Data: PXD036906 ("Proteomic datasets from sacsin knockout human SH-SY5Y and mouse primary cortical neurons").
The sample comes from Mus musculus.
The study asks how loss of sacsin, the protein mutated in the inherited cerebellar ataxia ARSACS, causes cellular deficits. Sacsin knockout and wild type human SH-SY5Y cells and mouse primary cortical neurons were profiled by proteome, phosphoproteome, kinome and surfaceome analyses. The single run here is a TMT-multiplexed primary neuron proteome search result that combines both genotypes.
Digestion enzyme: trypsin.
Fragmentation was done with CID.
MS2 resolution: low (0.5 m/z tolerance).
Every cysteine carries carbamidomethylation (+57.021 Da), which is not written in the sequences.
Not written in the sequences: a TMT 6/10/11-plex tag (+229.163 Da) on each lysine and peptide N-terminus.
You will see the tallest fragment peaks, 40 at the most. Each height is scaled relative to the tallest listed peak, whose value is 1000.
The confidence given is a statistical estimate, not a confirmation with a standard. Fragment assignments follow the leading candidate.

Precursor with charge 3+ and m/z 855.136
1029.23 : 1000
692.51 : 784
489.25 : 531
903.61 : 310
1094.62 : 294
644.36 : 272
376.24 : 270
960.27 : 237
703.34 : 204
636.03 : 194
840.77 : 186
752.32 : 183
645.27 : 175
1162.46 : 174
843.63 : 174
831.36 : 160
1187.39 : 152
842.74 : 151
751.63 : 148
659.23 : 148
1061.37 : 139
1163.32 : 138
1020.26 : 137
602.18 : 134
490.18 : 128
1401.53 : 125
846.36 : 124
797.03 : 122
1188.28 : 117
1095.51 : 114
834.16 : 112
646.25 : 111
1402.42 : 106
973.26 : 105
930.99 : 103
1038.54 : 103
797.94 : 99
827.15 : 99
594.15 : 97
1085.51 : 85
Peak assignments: y1 at 376.24; y2 at 489.25; y2 iso1 at 490.18; y3 at 602.18; b11-H2O++ at 692.51; y4 at 703.34; b12++ at 752.32; y6 at 831.36; b16++ at 930.99; b7 at 973.26; b18-H2O++ at 1029.23; y8 at 1061.37; b19-H2O++ at 1085.51; b19++ at 1094.62; y9 at 1162.46; y9 iso1 at 1163.32; b9 at 1187.39; b9 iso1 at 1188.28; b11 at 1401.53; b11 iso1 at 1402.42
Suggested sequence: MLVDDIGDVTITN[+0.9840]DGATILK (confidence 85%)
Mods: deamidation on N13 | Intensity explained: 61% | Bonds covered: 9 of 19 | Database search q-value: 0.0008 | Species: Mus musculus | Residues whose order the peaks leave open: M1-G7, D8-V9, T10-I11, N13-D14, G15-A16